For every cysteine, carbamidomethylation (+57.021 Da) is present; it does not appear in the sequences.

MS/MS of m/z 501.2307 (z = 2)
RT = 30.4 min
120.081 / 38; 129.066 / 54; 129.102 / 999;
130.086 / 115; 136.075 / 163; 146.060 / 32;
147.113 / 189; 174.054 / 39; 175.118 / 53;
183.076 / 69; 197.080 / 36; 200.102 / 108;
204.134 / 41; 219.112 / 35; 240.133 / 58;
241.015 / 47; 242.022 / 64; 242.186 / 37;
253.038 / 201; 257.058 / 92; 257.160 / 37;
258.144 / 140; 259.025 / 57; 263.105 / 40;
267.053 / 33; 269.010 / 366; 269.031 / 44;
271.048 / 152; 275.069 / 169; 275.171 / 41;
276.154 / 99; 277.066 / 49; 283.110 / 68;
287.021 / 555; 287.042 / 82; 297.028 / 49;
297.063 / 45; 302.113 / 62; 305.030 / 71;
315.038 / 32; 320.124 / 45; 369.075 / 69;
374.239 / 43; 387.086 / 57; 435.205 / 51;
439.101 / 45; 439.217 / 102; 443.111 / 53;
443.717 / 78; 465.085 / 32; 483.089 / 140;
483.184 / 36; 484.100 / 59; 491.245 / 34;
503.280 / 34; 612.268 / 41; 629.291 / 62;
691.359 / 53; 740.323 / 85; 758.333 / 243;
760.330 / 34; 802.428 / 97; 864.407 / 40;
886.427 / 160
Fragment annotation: y1+ +K (147.113), y2+ +Q (275.171), y4+ +TD (491.245), y6+ +SL (691.359), b5+ (612.268), y1-H2O+ (129.102), y1-NH3+ (130.086), y2-H2O+ (257.160), y2-NH3+ (258.144), a2+ (283.110), imm Y (136.075)
Likeliest peptide: M[+15.9949]YSLTDQK 0.85
Matched intensity: 30%
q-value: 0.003
Source protein: Stalled ribosome sensor GCN1 (GCN1, Q92616)
Location: 1642-1649
Observed mass: 1000.447 Da
Specificity: one end was not made by the enzyme
Residues whose order the peaks leave open: M1-Y2, S3-L4

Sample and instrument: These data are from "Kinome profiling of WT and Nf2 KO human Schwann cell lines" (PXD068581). The analysed material came from Homo sapiens. The sample: strain: hTERT ipn02.3 2lambda Schwann cell line; material: cultured Schwann cells; genotype: NF2 knockout; clone: NF2 knockout clone 3; medium: DMEM with 10% fetal bovine serum; extract: multiplexed kinase inhibitor bead (MIB) enrichment. Peptides were produced with trypsin as the protease. Instrument and fragmentation method: Q Exactive HF, HCD.